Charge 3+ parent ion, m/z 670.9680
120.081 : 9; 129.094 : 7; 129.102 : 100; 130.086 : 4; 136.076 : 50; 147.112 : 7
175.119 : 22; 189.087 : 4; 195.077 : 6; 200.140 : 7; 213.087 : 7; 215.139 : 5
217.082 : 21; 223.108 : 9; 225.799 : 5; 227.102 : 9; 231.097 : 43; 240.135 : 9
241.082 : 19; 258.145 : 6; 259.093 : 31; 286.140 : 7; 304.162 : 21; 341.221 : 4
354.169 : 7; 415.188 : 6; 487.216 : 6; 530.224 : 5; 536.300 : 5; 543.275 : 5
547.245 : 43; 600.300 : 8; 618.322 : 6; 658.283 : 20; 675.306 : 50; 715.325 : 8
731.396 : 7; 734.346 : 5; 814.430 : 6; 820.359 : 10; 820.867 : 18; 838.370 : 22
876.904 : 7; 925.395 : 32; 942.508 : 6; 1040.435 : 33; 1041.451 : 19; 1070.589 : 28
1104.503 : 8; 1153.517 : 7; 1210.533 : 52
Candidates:
* EEIGDEKGLDSYQNEER (confidence 0.99)
Molecular formula: C82H127N23O36
Calculated mass: 2009.8814 Da
Matched intensity: 62%
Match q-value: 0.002
Precursor neutral mass: 2009.882 Da
Termini: one end was not made by the enzyme
Order not shown by the fragments: G4-D5, E6-K7, N14-E15
Peak assignments: 136.076 (imm(Y)); 175.119 (y1); 231.097 (a2); 240.135 (int. EK-H2O); 241.082 (b2-H2O); 258.145 (int. EK); 259.093 (b2); 286.140 (int. IGD); 304.162 (y2); 354.169 (b3-H2O); 415.188 (y3-H2O); 530.224 (y4-NH3); 547.245 (y4); 658.283 (y5-NH3); 675.306 (y5); 734.346 (y12 2+); 820.359 (y14 2+); 820.867 (y14 2+ isotope); 838.370 (y6); 876.904 (y15 2+); 925.395 (y7); 1040.435 (y8); 1153.517 (y9); 1210.533 (y10)

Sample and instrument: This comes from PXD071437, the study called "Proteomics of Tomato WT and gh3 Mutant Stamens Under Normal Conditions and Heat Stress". The sample derives from Solanum lycopersicum. Sample details: strain: Micro-Tom; material: stamens from 10 mm floral buds. Digest: trypsin. Note that the instrument was Q Exactive.